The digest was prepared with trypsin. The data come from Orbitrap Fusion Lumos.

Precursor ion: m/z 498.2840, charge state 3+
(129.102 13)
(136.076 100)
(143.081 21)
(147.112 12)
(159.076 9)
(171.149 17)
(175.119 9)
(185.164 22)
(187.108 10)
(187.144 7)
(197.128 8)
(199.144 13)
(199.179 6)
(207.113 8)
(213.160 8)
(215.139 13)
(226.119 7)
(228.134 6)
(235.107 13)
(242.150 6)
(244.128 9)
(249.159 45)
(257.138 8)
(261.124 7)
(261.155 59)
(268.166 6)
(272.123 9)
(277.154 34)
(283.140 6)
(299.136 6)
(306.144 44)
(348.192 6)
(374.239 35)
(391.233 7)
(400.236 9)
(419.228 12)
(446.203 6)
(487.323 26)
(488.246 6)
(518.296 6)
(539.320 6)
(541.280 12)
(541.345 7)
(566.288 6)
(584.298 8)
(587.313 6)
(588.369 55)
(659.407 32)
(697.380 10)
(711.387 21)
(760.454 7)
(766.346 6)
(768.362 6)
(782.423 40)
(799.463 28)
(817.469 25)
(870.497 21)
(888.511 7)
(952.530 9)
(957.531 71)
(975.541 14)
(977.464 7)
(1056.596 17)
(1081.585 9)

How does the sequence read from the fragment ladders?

For precursor m/z 498.2840 and charge 3+: neutral mass 1491.830 Da.

The y ions, taken from the C-terminus, build up from water plus a proton (19.018):
y1 147.112: +128.094 = K
y2 261.155: +114.043 = N
y3 374.239: +113.084 = L/I
y4 487.323: +113.084 = L/I
y5 588.369: +101.046 = T
y6 659.407: +71.038 = A
y7 760.454: +101.047 = T
y8 817.469: +57.015 = G
y9 888.511: +71.042 = A
y10 975.541: +87.030 = S
Subtract the last y ion from the whole peptide (MH+): 517.30 = a gap, not read here

b-ion ladder, read starting at the N-terminus, from a single proton (1.007):
b2 143.081: +142.074 = maybe A + A
b3 306.144: +163.063 = Y
b4 419.228: +113.084 = L/I
b5 518.296: +99.068 = V

Putting the steps together: [142.074 Da]YLVSAGTATLLNK. This is not a full sequence. Mass does not tell L from I, so L stands for either.

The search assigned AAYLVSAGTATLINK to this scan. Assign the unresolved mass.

142.074: AA, 142.074 by calculation
Peptide mass: 1491.830 Da (calculated).

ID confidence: 99%
Peak identities:
mz,ion
129.102,y(1)-H2O
136.076,immonium Y
143.081,b(2)
147.112,y(1)
159.076,int(SA)
185.164,int(LV-CO)
187.108,int(VS)
187.144,int(TL-CO)
197.128,int(TL-H2O)
207.113,int(AY-CO)
213.160,int(LV)
215.139,int(TL)
228.134,int(IN)
235.107,int(AY)
244.128,y(2)-NH3
249.159,int(YL-CO)
261.155,y(2)
277.154,int(YL)
306.144,b(3)
348.192,int(AYL)
374.239,y(3)
391.233,a(4)
400.236,y(8)-H2O++
419.228,b(4)
487.323,y(4)
518.296,b(5)
587.313,b(6)-H2O
588.369,y(5)
659.407,y(6)
760.454,y(7)
799.463,y(8)-H2O
817.469,y(8)
870.497,y(9)-H2O
888.511,y(9)
957.531,y(10)-H2O
975.541,y(10)
1056.596,y(11)-H2O